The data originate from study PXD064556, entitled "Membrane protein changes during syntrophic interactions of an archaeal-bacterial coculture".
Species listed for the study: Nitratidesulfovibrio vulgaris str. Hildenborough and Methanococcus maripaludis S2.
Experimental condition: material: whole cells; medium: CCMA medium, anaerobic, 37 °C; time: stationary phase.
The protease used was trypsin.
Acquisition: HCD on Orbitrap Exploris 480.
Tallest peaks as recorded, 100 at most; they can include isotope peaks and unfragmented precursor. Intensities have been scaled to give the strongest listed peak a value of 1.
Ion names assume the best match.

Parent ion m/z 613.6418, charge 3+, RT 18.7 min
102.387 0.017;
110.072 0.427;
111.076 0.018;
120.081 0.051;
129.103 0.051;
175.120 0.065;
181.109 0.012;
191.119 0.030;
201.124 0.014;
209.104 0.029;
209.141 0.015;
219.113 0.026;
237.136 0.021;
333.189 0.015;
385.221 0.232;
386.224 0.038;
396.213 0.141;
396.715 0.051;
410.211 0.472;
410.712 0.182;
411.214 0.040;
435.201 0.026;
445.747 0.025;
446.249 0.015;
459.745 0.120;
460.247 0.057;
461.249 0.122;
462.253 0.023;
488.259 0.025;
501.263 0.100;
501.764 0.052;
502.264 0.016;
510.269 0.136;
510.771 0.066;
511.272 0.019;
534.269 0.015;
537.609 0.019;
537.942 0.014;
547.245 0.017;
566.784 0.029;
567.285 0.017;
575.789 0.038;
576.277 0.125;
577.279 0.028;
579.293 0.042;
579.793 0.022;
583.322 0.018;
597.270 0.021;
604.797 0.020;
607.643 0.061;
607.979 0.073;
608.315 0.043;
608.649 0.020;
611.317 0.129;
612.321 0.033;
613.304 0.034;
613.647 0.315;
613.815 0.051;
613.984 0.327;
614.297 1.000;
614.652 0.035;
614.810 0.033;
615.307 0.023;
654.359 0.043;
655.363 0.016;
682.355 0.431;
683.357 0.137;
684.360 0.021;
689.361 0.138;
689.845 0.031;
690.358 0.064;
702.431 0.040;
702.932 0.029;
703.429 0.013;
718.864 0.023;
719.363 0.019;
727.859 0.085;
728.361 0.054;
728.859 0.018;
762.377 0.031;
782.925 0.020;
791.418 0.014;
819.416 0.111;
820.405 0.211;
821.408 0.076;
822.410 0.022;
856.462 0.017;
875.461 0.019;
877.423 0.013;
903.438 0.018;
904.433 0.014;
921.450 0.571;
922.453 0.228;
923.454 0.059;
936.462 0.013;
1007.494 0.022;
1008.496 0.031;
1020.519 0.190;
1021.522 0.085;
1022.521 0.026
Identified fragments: 175.120 y1, 333.189 y3, 461.249 y4, 576.277 y5, 689.361 y6, 820.405 y7, 921.450 y8, 1020.519 y9, 579.293 y10²⁺, 727.859 y13²⁺, 385.221 b3, 611.317 b5, 682.355 b6, 819.416 b7, 410.211 b7²⁺, 459.745 b8²⁺, 510.269 b9²⁺, 575.789 b10²⁺, 689.845 b12²⁺, 903.438 y8-H2O, 501.263 b9-H2O²⁺, 566.784 b10-H2O²⁺, 583.322 a5, 654.359 a6, 791.418 a7, 607.643 prec-H2O³⁺, 613.647 prec³⁺, 181.109 int(AH-CO), 201.124 int(VT), 209.104 int(AH), 209.141 int(HV-CO), 237.136 int(HV), 435.201 int(PEAH), 534.269 int(PEAHV), 110.072 imm H, 111.076 imm H M+1, 386.224 b3 M+1, 410.712 b7²⁺ M+1, 411.214 b7²⁺ M+2, 460.247 b8²⁺ M+1, 462.253 y4 M+1, 501.764 b9-H2O²⁺ M+1, 502.264 b9-H2O²⁺ M+2, 510.771 b9²⁺ M+1, 511.272 b9²⁺ M+2, 567.285 b10-H2O²⁺ M+1, 577.279 y5 M+1, 579.793 y10²⁺ M+1, 607.979 prec-H2O³⁺ M+1, 608.315 prec-H2O³⁺ M+2, 608.649 prec-H2O³⁺ M+3, 612.321 b5 M+1, 613.984 prec³⁺ M+1, 655.363 a6 M+1, 683.357 b6 M+1, 684.360 b6 M+2, 690.358 y6 M+1, 728.361 y13²⁺ M+1, 728.859 y13²⁺ M+2, 821.408 y7 M+1, 822.410 y7 M+2, 922.453 y8 M+1, 923.454 y8 M+2, 1021.522 y9 M+1, 1022.521 y9 M+2
Suggested sequence: RLDPEAHVTMIDQASR (90%)
PTMs: none
Calculated monoisotopic mass: 1837.9105 Da
Matched intensity: 76%
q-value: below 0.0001
From protein: Pyridine nucleotide-disulfide oxidoreductase (DVU_3212, Q726E1)
Residues the ladder does not order: R1-D3, P4-E5, A14-S15